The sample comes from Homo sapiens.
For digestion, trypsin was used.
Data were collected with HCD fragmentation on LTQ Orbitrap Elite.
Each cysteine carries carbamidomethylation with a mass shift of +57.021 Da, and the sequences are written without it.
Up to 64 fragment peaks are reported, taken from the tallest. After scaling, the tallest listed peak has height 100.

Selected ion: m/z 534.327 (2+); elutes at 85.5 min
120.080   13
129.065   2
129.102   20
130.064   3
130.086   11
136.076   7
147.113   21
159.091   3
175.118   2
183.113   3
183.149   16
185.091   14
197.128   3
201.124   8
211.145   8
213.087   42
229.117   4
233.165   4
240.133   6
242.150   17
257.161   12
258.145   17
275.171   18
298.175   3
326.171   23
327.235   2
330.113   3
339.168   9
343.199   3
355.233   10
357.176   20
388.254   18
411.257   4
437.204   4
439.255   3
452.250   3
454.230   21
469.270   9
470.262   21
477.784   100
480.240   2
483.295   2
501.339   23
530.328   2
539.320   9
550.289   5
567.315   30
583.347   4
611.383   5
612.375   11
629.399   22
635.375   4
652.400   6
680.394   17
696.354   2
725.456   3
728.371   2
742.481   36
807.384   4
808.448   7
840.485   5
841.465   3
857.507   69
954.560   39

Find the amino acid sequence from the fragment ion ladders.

With a charge of 2+, the precursor at m/z 534.327 amounts to 1066.639 Da as a neutral molecule.

Starting from water plus a proton (19.018), the y series reads from the C-terminus:
y1 147.113: +128.095 = K
y2 275.171: +128.058 = Q
y3 388.254: +113.083 = L/I
y4 501.339: +113.085 = L/I
y5 629.399: +128.060 = Q
y6 742.481: +113.082 = L/I
y7 857.507: +115.026 = D
y8 954.560: +97.053 = P
MH+ - last y ion: 113.09 = L/I

b series, read from the N-terminus, starting from a proton (1.007):
b2 211.145: +210.138 = a gap that could be L/I + P
b3 326.171: +115.026 = D
b4 439.255: +113.084 = L/I
b5 567.315: +128.060 = Q
b6 680.394: +113.079 = L/I
Remaining mass between the last b ion and MH+ - H2O: 369.24 = a stretch of undetermined residues

Assigned peptide LPDIQLLQK, theoretical mass 1066.639 Da. The mass differences alone cannot distinguish L from I.

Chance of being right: 99%
Identified fragments:
- y1, 147.113
- y2, 275.171
- y3, 388.254
- y4, 501.339
- y5, 629.399
- y6, 742.481
- y7, 857.507
- y8, 954.560
- y8^2, 477.784
- b2, 211.145
- b3, 326.171
- b4, 439.255
- b5, 567.315
- b6, 680.394
- y1-H2O, 129.102
- y1-NH3, 130.086
- y2-H2O, 257.161
- y2-NH3, 258.145
- y5-NH3, 612.375
- y6-NH3, 725.456
- y7-NH3, 840.485
- y8-NH3^2, 469.270
- b5-NH3, 550.289
- a2, 183.149
- a3, 298.175
- a4, 411.257
- a5, 539.320
- a6, 652.400
- int PD-CO, 185.091
- int DI-CO, 201.124
- int PD, 213.087
- int DI, 229.117
- int IQ, 242.150
- int IQL, 355.233
- int DIQ, 357.176
- int PDIQ, 454.230
- int DIQL, 470.262
- int QLLQ, 483.295